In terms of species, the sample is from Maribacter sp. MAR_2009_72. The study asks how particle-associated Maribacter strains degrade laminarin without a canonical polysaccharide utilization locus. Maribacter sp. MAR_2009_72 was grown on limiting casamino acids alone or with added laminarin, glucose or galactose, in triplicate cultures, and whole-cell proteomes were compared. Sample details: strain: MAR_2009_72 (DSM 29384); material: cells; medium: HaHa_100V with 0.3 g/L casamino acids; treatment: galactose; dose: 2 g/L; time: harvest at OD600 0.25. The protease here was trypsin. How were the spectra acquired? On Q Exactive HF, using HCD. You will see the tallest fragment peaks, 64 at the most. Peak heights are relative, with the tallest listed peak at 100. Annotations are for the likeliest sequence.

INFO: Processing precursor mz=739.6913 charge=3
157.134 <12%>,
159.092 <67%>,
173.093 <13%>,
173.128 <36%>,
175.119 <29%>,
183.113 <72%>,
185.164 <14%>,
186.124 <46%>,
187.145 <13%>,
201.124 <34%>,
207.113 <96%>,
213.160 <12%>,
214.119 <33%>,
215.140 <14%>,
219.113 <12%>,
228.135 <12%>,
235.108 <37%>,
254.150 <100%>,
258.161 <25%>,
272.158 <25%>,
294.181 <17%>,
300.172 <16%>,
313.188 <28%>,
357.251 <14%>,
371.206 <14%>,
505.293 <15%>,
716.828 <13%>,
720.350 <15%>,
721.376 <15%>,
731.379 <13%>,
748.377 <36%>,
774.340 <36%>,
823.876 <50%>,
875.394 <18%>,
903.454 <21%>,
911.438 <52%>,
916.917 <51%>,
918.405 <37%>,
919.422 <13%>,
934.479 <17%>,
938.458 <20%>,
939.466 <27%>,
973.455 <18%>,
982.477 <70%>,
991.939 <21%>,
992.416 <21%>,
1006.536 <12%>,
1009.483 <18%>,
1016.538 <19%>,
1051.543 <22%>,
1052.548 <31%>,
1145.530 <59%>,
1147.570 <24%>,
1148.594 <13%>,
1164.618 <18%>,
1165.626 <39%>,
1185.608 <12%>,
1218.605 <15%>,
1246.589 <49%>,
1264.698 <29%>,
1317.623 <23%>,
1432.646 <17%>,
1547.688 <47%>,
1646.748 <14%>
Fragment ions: 175.12 y1; 505.29 y4; 748.38 y6; 911.44 y7; 982.48 y8; 1145.53 y9; 1246.59 y10; 1317.62 y11; 1432.65 y12; 716.83 y12^2; 1547.69 y13; 774.34 y13^2; 1646.75 y14; 823.88 y14^2; 916.92 y15^2; 973.46 y16^2; 201.12 b2; 272.16 b3; 183.11 b2-18; 254.15 b3-18; 173.13 a2; 173.09 internal TA; 207.11 internal YA-28; 235.11 internal YA; 300.17 internal LW; 371.21 internal ALW; 159.09 immonium W
Match: VTALWVDDATYAYNEAMKR
Match confidence: very strong
Close rivals: none
Theoretical neutral mass: 2216.0572 Da; Error: -2.3 ppm; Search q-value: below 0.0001; Measured neutral mass: 2216.052 Da